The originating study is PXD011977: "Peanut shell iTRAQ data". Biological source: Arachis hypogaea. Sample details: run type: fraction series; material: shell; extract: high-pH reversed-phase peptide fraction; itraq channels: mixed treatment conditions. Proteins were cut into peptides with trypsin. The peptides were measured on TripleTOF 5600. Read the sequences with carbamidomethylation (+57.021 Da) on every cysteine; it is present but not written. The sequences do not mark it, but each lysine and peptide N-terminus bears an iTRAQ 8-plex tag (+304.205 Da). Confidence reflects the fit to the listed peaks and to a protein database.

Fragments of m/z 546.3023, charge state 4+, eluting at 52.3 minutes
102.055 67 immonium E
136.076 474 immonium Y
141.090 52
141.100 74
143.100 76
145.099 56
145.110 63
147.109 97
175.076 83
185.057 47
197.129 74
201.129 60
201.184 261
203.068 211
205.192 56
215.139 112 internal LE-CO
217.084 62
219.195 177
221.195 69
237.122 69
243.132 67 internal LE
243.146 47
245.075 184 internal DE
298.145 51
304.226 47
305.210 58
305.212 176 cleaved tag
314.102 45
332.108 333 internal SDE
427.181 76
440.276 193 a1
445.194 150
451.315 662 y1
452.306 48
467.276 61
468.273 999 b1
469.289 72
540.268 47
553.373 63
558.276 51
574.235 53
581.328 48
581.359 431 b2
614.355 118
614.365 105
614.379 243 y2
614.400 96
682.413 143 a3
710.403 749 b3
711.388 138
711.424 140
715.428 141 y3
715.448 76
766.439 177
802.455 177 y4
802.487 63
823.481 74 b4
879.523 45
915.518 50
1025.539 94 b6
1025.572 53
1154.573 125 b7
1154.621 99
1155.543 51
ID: YLEISDEILSTYK
Match confidence: secure
Alternative assignments: none
PTMs: only the fixed ones
Intensity explained: 59%
Cleavages seen: 10 of 12
Protein: Pyrophosphate--fructose 6-phosphate 1-phosphotransferase subunit alpha (PFP-ALPHA, A0A444XAW9)
Taxon: Arachis hypogaea
Observed mass: 2181.180 Da